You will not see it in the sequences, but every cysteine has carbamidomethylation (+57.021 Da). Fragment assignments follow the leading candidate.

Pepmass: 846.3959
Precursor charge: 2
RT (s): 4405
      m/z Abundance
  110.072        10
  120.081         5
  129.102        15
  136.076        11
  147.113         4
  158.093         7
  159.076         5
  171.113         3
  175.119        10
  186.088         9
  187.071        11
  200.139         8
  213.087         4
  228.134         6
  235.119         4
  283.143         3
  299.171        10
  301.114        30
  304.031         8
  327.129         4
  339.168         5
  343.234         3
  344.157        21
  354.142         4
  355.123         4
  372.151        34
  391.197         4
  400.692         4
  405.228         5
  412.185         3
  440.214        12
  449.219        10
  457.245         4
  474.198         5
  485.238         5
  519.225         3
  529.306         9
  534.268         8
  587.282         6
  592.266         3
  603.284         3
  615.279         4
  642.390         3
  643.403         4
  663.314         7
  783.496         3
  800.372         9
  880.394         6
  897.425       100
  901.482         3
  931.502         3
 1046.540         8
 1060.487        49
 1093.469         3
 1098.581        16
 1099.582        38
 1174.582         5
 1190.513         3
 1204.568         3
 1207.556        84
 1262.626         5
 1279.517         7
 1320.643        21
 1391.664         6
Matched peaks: y1 175.119, y3 405.228, y4 534.268, y5 663.314, y6 800.372, y7 897.425, y7++ 449.219, y8 1060.487, y9 1207.556, y10 1320.643, b2 187.071, b3 301.114, b4 372.151, b5 485.238, y1-NH3 158.093, y7-NH3 880.394, y7-H2O++ 440.214, b4-H2O 354.142, b4-NH3 355.123, b6-NH3 615.279, a2 159.076, a4 344.157, int NA 186.088, int PH 235.119, int NAI 299.171, immonium H 110.072, immonium F 120.081, immonium Y 136.076
Best candidate: GENAIFYPHEEMVR
Confidence in the match: 99%
Other candidates: none
Modified residues: none
Matched intensity: 69%
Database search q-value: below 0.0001
Neutral mass: 1690.777 Da

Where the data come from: Derived from Helicobacter cinaedi CCUG 18818 = ATCC BAA-847. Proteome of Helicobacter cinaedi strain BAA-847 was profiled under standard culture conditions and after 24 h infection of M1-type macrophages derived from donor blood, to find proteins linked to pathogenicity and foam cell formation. Experimental condition: strain: ATCC BAA-847. Protease used: trypsin. MS instrument: Q Exactive HF.